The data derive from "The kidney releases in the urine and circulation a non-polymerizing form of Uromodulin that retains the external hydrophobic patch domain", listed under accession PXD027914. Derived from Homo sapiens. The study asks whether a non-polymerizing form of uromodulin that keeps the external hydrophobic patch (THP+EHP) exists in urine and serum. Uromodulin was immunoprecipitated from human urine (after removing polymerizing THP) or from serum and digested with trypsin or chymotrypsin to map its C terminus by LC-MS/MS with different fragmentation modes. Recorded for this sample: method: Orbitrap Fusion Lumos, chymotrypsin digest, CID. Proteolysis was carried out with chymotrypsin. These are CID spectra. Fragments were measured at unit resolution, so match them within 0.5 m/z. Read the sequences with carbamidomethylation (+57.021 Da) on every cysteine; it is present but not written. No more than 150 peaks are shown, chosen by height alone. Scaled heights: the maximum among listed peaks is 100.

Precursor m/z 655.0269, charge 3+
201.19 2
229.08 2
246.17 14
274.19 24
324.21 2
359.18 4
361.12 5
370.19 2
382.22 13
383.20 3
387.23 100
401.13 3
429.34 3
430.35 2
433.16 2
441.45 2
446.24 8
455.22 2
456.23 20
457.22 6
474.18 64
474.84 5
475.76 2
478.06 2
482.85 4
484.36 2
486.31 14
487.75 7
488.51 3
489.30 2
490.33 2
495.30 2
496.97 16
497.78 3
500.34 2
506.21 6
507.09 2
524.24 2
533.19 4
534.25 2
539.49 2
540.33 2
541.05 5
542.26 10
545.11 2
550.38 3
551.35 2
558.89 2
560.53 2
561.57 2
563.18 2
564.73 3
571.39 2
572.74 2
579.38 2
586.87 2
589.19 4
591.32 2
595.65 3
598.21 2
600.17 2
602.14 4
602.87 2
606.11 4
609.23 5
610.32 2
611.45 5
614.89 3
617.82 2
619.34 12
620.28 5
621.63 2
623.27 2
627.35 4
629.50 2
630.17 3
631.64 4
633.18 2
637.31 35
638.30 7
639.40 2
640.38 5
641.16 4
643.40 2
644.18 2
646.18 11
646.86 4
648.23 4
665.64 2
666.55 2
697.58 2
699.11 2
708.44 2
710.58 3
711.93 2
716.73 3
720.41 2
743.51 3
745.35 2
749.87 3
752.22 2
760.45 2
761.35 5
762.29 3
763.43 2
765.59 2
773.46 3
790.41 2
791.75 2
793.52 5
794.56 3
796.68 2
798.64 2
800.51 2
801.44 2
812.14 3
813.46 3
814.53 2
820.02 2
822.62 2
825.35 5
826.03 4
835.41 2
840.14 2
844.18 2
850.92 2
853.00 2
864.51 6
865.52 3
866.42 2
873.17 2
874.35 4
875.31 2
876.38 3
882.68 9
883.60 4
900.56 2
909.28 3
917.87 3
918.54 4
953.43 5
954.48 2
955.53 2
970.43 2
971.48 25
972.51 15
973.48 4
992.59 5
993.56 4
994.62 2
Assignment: KAPKSPVGVQPILN(deam)EHTF (firm)
Modified residues: deamidation on N14 | Molecular formula: C90H143N23O26 | Precursor error: +0.7 ppm | Matched intensity: 29% | Bond coverage: 6 of 17 | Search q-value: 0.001 | Protein: Haptoglobin-related protein (HPR, P00739) | Position in protein: 264-281 | Taxon: Homo sapiens | Neutral mass: 1962.059 Da
Peak labels: 533.19 y4 | 648.23 y5 +N(deam) | 874.35 y7 +IL | 971.48 y8 +P | 486.31 y8++ | 882.68 y16++ | 864.51 b9 | 992.59 b10 +Q | 496.97 b10++ | 387.23 y3-NH3 | 619.34 y11-H2O++ | 534.25 y4 13C | 865.52 b9 13C | 875.31 y7 13C | 972.51 y8 13C